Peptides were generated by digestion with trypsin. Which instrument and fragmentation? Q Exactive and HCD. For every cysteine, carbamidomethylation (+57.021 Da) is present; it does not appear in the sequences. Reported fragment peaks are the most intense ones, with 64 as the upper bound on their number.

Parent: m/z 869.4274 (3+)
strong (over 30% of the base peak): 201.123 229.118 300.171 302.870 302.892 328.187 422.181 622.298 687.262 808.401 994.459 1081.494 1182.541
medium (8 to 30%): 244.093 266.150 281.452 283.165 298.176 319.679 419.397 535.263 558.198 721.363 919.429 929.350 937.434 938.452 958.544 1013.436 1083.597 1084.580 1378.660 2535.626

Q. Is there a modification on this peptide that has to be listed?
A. None.

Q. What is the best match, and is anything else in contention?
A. DIVITQDELSNPVTSGESVSISCR, 0.99

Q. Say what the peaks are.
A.
ion	m/z
y3	422.181
y4	535.263
y5	622.298
y6	721.363
y7	808.401
y8	937.434
y9	994.459
y10	1081.494
y11	1182.541
y13	1378.660
b2	229.118
b3	328.187
y8-18	919.429
a2	201.123
internal QD	244.093
internal PVT	298.176

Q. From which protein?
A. Ig kappa chain V-II region MOPC 167 (P01626), residues 1 to 24; the same sequence is also encoded elsewhere (other genes: 1).

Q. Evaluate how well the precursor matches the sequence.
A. Theory gives m/z 869.4253; the error is then +2.4 ppm.

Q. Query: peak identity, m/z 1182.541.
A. m/z 1182.541 represents y11, namely the last 11 residues (TSGESVSISCR), charge 1+.